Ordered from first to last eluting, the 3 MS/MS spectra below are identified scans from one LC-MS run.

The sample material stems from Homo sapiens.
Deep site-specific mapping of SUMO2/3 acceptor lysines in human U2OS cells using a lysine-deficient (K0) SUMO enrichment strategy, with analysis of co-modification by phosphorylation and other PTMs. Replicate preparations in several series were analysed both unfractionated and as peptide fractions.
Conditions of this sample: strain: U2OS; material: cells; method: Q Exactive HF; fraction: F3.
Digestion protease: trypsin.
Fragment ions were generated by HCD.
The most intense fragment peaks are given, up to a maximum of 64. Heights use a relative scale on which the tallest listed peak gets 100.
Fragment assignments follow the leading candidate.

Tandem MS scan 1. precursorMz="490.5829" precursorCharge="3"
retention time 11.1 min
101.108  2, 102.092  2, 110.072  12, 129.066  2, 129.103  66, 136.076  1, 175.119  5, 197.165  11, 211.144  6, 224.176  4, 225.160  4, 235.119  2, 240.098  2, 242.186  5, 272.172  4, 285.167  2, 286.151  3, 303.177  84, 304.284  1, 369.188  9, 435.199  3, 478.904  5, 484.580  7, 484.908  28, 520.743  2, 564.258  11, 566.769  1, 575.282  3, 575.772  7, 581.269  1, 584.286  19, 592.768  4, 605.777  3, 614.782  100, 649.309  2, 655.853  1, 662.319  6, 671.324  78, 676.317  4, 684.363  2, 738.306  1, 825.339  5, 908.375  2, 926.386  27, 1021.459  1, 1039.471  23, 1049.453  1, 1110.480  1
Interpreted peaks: 614.78 [y(10)²⁺], 303.18 [y(2)], 671.32 [y(11)²⁺], 484.91 [precursor-NH3³⁺], 584.29 [b(10)²⁺], 564.26 [y(9)²⁺], 369.19 [y(5)²⁺], 484.58 [precursor-H2O³⁺], 575.77 [b(10)-NH3²⁺], 662.32 [y(11)-H2O²⁺], 242.19 [b(2)], 175.12 [y(1)], 225.16 [b(2)-NH3], 224.18 [b(2)-H2O], 605.78 [y(10)-H2O²⁺], 286.15 [y(2)-NH3], 575.28 [b(10)-H2O²⁺], 435.20 [internal DRY], 101.11 [a(1)], 285.17 [y(2)-H2O], 520.74 [y(8)²⁺], 581.27 [y(4)], 1110.48 [y(9)-NH3], 136.08 [imm(Y)]
Potential peptides:
#1 KLTSSTDRYDQR (almost certain)
Explained intensity: 67%

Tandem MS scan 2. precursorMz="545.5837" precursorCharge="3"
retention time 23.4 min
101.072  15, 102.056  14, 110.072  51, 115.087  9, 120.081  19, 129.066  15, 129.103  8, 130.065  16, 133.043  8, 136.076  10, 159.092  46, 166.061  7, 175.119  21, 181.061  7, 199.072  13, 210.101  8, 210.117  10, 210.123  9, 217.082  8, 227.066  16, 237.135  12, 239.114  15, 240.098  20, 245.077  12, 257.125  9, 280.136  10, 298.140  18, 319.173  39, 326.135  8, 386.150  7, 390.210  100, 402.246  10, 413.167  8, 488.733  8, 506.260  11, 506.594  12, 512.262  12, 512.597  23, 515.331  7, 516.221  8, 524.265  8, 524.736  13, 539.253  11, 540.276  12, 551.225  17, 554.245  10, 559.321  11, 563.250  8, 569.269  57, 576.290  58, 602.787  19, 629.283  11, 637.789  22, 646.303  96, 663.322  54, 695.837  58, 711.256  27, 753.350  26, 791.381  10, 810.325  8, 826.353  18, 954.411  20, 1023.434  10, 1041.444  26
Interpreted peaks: 390.21 [y(4)], 646.30 [y(11)²⁺], 576.29 [y(5)], 695.84 [y(12)²⁺], 569.27 [b(5)-H2O], 663.32 [y(6)], 159.09 [imm(W)], 319.17 [y(3)], 1041.44 [b(9)-H2O], 753.35 [y(13)²⁺], 637.79 [y(11)-NH3²⁺], 175.12 [y(1)], 954.41 [b(8)-H2O], 602.79 [y(10)²⁺], 826.35 [b(7)-H2O], 227.07 [b(2)-H2O], 129.07 [internal AG], 101.07 [imm(Q)], 102.06 [a(1)], 524.74 [y(9)²⁺], 245.08 [b(2)], 791.38 [y(7)], 280.14 [y(5)-NH3²⁺], 516.22 [y(9)-NH3²⁺], 217.08 [a(2)], 413.17 [b(4)-H2O], 133.04 [imm(C(cam))], 326.14 [b(3)-H2O], 386.15 [internal PC(+57.02)Q]
Potential peptides:
#1 EDVSRPC(+57.02)QSWAGSR (almost certain)
Explained intensity: 64%

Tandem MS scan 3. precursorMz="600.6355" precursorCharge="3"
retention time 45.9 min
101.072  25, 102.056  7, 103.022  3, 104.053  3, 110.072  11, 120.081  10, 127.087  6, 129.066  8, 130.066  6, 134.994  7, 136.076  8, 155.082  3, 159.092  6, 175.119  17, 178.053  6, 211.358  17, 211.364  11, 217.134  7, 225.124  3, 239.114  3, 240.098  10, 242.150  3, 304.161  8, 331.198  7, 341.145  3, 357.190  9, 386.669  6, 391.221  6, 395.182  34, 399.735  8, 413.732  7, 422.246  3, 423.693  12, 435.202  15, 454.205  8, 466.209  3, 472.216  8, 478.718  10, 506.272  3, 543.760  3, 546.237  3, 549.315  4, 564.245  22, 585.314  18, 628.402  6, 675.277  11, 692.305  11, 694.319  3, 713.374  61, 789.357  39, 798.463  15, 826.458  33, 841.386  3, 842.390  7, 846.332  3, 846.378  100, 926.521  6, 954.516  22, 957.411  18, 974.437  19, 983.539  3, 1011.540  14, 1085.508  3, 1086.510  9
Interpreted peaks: 846.38 [y(7)], 713.37 [b(5)], 789.36 [y(6)], 395.18 [y(6)²⁺], 826.46 [b(6)], 101.07 [imm(Q)], 954.52 [b(7)], 564.25 [y(4)], 974.44 [y(8)], 585.31 [b(4)], 957.41 [y(8)-NH3], 175.12 [y(1)], 798.46 [a(6)], 435.20 [y(3)], 1011.54 [b(8)], 423.69 [y(7)²⁺], 675.28 [y(5)-NH3], 692.31 [y(5)], 478.72 [y(8)-H2O²⁺], 357.19 [b(5)²⁺], 304.16 [y(2)], 102.06 [imm(E)], 413.73 [b(6)²⁺], 159.09 [imm(W)], 386.67 [y(6)-NH3²⁺], 127.09 [internal GP-CO], 926.52 [a(7)], 242.15 [internal QL], 155.08 [internal GP], 983.54 [a(8)], 506.27 [b(8)²⁺], 104.05 [imm(M)], 546.24 [y(4)-H2O]
Potential peptides:
#1 WRLEQLQGPQEMER (almost certain)
Explained intensity: 74%